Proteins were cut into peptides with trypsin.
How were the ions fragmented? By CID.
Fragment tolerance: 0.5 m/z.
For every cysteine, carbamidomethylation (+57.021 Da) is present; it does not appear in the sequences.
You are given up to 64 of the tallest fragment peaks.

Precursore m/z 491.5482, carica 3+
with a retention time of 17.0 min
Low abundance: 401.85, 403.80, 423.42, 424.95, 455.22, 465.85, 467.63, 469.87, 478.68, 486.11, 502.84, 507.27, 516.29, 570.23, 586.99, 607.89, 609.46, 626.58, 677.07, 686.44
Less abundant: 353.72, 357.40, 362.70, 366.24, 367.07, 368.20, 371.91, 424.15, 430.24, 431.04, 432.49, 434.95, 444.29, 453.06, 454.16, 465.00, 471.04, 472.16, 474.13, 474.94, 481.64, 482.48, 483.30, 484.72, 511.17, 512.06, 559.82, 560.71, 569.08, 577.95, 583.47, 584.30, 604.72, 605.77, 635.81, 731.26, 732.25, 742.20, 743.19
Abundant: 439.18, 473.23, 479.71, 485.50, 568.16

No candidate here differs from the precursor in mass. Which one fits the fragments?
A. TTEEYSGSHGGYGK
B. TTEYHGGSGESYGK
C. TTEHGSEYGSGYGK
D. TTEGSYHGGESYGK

Selected: C, TTEHGSEYGSGYGK. How many b and y ions match? 6 for A, 5 for B, 15 for C and 5 for D.

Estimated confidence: 99%
Fragment annotation:
* 366.24 = y(7)++
* 424.15 = y(4)
* 453.06 = b(8)++
* 481.64 = b(9)++
* 485.50 = p-H2O+++
* 502.84 = y(10)++
* 511.17 = y(5)
* 568.16 = y(6)
* 569.08 = y(6) isotope
* 686.44 = y(13)++
* 731.26 = y(7)
* 742.20 = b(7)
* 743.19 = b(7) isotope